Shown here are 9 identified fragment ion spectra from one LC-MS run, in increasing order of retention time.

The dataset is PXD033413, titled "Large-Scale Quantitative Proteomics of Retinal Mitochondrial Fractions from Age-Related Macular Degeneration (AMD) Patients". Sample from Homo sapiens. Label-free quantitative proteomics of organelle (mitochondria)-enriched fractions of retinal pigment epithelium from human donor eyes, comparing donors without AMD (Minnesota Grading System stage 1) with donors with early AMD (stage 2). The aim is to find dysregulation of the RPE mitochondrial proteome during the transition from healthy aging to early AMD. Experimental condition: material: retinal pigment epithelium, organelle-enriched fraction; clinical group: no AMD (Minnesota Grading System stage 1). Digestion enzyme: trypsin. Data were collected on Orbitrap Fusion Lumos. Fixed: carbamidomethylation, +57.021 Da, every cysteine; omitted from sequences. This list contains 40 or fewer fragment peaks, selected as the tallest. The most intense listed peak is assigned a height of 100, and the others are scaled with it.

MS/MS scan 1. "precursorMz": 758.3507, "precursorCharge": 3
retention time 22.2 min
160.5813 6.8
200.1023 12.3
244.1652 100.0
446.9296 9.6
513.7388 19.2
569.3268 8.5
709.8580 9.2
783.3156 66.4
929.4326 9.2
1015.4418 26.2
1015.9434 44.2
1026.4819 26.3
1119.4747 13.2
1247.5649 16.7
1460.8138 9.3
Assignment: AQTDKETSEEKPPAEGSEDPK, probability 90%
Bonds covered: 4 of 20
Residues the ladder does not order: A1-Q2, T3-E10, P12-D19, P20-K21
Assigned peaks: [(200.1023, "b2"), (244.1652, "y2"), (513.7388, "y10(2+)"), (1015.4418, "b19(2+)"), (1015.9434, "b19(2+) isotope"), (1026.4819, "y10"), (1119.4747, "b10"), (1247.5649, "b11")]

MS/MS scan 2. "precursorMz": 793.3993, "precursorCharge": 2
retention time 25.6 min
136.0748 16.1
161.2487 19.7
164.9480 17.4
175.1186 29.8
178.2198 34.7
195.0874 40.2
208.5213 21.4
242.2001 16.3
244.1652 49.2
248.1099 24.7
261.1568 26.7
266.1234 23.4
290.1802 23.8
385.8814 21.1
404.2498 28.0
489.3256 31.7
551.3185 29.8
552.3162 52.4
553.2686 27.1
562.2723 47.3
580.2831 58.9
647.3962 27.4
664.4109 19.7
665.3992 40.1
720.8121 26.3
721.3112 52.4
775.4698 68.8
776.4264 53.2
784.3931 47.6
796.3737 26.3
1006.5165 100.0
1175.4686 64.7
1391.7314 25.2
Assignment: HGANTVPIKDYENK, probability 90%
Bonds covered: 6 of 13
Residues the ladder does not order: H1-G2, N4-V6, P7-I8, K9-D10, Y11-E12, N13-K14
Assigned peaks: [(136.0748, "imm Y"), (195.0874, "b2"), (248.1099, "b3-H2O"), (261.1568, "y2"), (266.1234, "b3"), (553.2686, "y4"), (562.2723, "b6-H2O"), (580.2831, "b6"), (784.3931, "parent-H2O(2+)"), (796.3737, "y6"), (1006.5165, "y8"), (1391.7314, "y12")]

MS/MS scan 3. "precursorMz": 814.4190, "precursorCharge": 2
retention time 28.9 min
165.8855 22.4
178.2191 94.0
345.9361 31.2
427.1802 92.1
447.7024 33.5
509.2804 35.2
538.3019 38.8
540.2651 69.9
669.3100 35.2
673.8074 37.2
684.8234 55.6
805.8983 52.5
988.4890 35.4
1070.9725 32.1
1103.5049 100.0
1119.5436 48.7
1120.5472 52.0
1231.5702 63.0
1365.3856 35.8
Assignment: KGVSHGQFFDQHLK, probability 90%
Bonds covered: 5 of 13
Residues the ladder does not order: K1-H5, G6-F9, L13-K14
Assigned peaks: [(509.2804, "b5"), (684.8234, "b12(2+)"), (805.8983, "parent-NH3(2+)"), (988.4890, "b9"), (1103.5049, "b10"), (1119.5436, "y9"), (1120.5472, "y9 isotope"), (1231.5702, "b11")]

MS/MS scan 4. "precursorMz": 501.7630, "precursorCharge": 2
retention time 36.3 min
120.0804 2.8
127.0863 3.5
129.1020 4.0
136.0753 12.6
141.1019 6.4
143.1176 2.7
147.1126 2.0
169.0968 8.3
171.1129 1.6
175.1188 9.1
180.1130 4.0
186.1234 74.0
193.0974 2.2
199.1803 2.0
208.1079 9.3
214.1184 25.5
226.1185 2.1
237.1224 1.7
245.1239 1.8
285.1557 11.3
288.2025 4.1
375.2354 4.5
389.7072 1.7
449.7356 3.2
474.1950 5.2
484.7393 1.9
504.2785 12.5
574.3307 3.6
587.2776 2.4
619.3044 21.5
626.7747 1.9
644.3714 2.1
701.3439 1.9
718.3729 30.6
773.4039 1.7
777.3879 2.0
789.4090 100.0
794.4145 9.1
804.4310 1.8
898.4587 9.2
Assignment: NVAVDELSR, probability 99%
Bonds covered: 6 of 8
Residues the ladder does not order: N1-V2, L7-S8
Assigned peaks: [(143.1176, "VA-CO internal"), (171.1129, "VA internal"), (175.1188, "y1"), (186.1234, "a2"), (214.1184, "b2"), (245.1239, "y2-NH3"), (285.1557, "b3"), (375.2354, "y3"), (504.2785, "y4"), (619.3044, "y5"), (701.3439, "y6-NH3"), (718.3729, "y6"), (789.4090, "y7")]

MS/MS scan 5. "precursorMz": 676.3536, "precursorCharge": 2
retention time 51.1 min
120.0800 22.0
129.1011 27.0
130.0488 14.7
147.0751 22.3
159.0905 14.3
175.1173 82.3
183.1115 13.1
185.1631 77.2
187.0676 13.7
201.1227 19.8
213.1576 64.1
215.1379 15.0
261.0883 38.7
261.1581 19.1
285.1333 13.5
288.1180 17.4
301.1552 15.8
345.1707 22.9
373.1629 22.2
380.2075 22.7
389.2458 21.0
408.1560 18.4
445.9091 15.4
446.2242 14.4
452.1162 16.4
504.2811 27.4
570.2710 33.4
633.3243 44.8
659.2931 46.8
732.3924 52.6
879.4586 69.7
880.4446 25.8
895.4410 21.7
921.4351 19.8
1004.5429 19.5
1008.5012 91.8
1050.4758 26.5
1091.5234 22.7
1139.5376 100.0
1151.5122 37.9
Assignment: VLMEFVENSRK, probability 99%
Bonds covered: 6 of 10
Residues the ladder does not order: V1-L2, N8-K11
Assigned peaks: [(120.0800, "imm F"), (129.1011, "y1-H2O"), (185.1631, "a2"), (213.1576, "b2"), (261.0883, "ME internal"), (408.1560, "MEF internal"), (504.2811, "y4"), (570.2710, "y9(2+)"), (633.3243, "y5"), (732.3924, "y6"), (879.4586, "y7"), (1008.5012, "y8"), (1139.5376, "y9")]

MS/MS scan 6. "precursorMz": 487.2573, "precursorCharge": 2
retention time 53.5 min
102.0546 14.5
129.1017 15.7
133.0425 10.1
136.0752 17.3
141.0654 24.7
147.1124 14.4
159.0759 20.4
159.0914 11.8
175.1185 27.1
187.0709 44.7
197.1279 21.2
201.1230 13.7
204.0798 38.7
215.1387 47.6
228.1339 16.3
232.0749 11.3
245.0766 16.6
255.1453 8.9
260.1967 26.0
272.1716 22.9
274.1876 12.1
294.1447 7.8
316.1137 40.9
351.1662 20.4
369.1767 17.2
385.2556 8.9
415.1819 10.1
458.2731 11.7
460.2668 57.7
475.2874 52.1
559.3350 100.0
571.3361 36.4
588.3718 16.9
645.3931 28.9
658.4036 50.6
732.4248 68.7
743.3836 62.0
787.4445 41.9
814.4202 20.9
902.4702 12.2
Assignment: ADEVVWVR, probability 99%
Bonds covered: 7 of 7
Residues the ladder does not order: none
Assigned peaks: [(102.0546, "imm E"), (159.0759, "a2"), (159.0914, "imm W"), (175.1185, "y1"), (187.0709, "b2"), (274.1876, "y2"), (316.1137, "b3"), (415.1819, "b4"), (460.2668, "y3"), (559.3350, "y4"), (658.4036, "y5"), (787.4445, "y6"), (902.4702, "y7")]
Likely interfering peptide: ELSGLGSALK (2+), giving y1 147.1124, y2 260.1967, y5 475.2874, y6 588.3718, y7 645.3931, y8 732.4248

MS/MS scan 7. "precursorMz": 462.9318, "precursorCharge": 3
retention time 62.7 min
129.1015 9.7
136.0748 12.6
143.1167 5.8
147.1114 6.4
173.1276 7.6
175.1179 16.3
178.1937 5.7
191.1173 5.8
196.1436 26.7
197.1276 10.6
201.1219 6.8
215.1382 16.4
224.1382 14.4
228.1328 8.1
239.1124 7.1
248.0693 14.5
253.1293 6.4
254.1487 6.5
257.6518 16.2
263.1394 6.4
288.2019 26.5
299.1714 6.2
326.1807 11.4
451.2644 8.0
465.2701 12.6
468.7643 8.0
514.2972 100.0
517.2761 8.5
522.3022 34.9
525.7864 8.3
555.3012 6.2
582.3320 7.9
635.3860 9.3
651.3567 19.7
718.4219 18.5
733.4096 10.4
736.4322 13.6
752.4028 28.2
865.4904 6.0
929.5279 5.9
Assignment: LHSLALHFRHR, probability 90%
Bonds covered: 4 of 10
Residues the ladder does not order: L1-L4, H7-H10
Assigned peaks: [(175.1179, "y1"), (451.2644, "b4"), (468.7643, "y7(2+)"), (522.3022, "b5"), (635.3860, "b6"), (752.4028, "y5"), (865.4904, "y6")]

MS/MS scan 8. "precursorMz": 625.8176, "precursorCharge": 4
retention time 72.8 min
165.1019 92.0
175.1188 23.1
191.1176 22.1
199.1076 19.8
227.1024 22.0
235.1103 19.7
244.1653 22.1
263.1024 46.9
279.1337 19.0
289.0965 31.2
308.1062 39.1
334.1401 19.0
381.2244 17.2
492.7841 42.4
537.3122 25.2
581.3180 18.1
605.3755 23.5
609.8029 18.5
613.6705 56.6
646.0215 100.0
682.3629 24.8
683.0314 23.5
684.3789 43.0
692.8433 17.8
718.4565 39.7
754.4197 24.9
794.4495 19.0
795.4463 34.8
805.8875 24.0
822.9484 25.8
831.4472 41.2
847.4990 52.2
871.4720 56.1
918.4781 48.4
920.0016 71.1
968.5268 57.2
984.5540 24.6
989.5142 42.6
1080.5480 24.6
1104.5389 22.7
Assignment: FCGAEPPPHLVSSHHELAVLFR, probability 99%
Bonds covered: 11 of 21
Residues the ladder does not order: F1-C2, G3-E5, L10-H14, A18-F21
Assigned peaks: [(175.1188, "y1"), (199.1076, "EP-CO internal"), (227.1024, "EP internal"), (289.0965, "CGA internal"), (308.1062, "b2"), (492.7841, "y8(2+)"), (581.3180, "y15(3+)"), (605.3755, "y5"), (613.6705, "y16(3+)"), (646.0215, "y17(3+)"), (718.4565, "y6"), (754.4197, "y13(2+)"), (822.9484, "y14(2+)"), (847.4990, "y7"), (871.4720, "y15(2+)"), (920.0016, "y16(2+)"), (968.5268, "y17(2+)"), (984.5540, "y8")]

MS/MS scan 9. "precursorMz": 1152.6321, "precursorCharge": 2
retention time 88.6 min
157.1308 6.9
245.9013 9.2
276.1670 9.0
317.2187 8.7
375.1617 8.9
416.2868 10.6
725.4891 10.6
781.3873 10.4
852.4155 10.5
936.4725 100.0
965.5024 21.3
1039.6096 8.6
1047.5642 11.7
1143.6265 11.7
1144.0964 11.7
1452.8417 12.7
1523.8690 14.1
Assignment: FKDKDFALDVSANQPVLVAVK, probability 90%
Bonds covered: 7 of 20
Residues the ladder does not order: F1-K2, D3-F6, D9-Q14, P15-L17, A19-K21
Assigned peaks: [(276.1670, "b2"), (317.2187, "y3"), (416.2868, "y4"), (725.4891, "y7"), (781.3873, "b6"), (852.4155, "b7"), (936.4725, "b17-NH3(2+)"), (965.5024, "b8"), (1143.6265, "parent-H2O(2+)"), (1452.8417, "y14"), (1523.8690, "y15")]